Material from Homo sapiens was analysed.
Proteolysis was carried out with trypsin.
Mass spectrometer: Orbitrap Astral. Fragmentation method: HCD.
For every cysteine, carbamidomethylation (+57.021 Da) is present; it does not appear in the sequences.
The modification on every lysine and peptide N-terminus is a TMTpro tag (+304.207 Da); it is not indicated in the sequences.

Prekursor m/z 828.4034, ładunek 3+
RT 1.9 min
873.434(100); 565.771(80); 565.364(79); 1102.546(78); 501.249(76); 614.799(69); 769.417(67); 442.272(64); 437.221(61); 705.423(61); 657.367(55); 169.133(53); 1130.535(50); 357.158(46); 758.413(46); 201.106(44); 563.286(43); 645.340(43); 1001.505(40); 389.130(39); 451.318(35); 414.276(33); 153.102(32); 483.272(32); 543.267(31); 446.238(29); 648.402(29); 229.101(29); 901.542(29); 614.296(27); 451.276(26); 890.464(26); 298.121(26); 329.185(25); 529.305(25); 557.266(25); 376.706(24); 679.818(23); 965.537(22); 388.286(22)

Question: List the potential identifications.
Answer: {"HSQTDQEPMCPVGM[+15.9949]NK": "99%"}

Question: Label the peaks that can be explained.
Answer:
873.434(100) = b5; 565.771(80) = b7^2; 565.364(79) = y2; 1102.546(78) = a7; 501.249(76) = b6^2; 614.799(69) = ?; 769.417(67) = y4; 442.272(64) = b1; 437.221(61) = b5^2; 705.423(61) = y4-CH4SO; 657.367(55) = b3; 169.133(53) = ?; 1130.535(50) = b7; 357.158(46) = int CPV; 758.413(46) = b4; 201.106(44) = int PM-CO; 563.286(43) = y7^2; 645.340(43) = ?; 1001.505(40) = ?; 389.130(39) = int PMC; 451.318(35) = y1; 414.276(33) = a1; 153.102(32) = ?; 483.272(32) = y6^2; 543.267(31) = ?; 446.238(29) = ?; 648.402(29) = y3-CH4SO; 229.101(29) = int PM; 901.542(29) = y6-CH4SO; 614.296(27) = b8^2; 451.276(26) = y6-CH4SO^2; 890.464(26) = ?; 298.121(26) = ?; 329.185(25) = b3^2; 529.305(25) = b2; 557.266(25) = ?; 376.706(24) = ?; 679.818(23) = b9^2; 965.537(22) = y6; 388.286(22) = ?

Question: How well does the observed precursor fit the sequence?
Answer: The m/z calculates to 828.4039, so the error is -0.7 ppm.

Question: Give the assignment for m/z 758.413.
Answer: m/z 758.413, ion b4, the first 4 residues (HSQT), charge 1+.

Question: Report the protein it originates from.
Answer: Collagen alpha-2(IV) chain (COL4A2, P08572), residues 1495 to 1510.

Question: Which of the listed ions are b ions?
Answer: b1, b2, b3, b4, b5, b6, b7, b8 and b9.